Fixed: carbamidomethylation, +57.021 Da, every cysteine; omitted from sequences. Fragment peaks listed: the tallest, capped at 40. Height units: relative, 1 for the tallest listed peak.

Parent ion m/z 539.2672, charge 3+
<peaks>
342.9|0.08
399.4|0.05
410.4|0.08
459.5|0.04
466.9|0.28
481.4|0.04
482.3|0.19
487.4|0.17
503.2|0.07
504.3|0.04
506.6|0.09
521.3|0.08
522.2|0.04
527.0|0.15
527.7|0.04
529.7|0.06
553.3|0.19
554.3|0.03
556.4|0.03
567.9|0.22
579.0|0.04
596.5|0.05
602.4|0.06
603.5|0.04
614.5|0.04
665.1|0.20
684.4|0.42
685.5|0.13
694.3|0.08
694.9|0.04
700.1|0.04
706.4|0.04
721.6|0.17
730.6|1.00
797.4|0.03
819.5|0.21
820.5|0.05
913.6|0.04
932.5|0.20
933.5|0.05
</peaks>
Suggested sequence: TPYMVNLLMAGYDK [strong, 90%]
Mods: none
Formula: C73H114N16O21S2
Monoisotopic mass: 1614.7786 Da
Bonds covered: 6 of 13
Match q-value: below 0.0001
Neutral mass: 1614.780 Da
Residues whose order the peaks leave open: T1-N6, Y12-K14
Ions assigned: 482.3: y4 | 553.3: y5 +A | 684.4: y6 +M | 342.9: y6²⁺ | 797.4: y7 +L | 399.4: y7²⁺ | 706.4: b6 | 819.5: b7 +L | 410.4: b7²⁺ | 932.5: b8 +L | 466.9: b8²⁺ | 567.9: b10²⁺ +MA | 596.5: b11²⁺ +G | 554.3: y5 isotope | 685.5: y6 isotope | 820.5: b7 isotope | 933.5: b8 isotope

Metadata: Sample origin: Magallana gigas. Conditions of this sample: material: gill mitochondria; extract: phosphoprotein-enriched mitochondrial proteins. The protease here was trypsin. Low-resolution MS/MS; allow 0.5 m/z on fragment masses.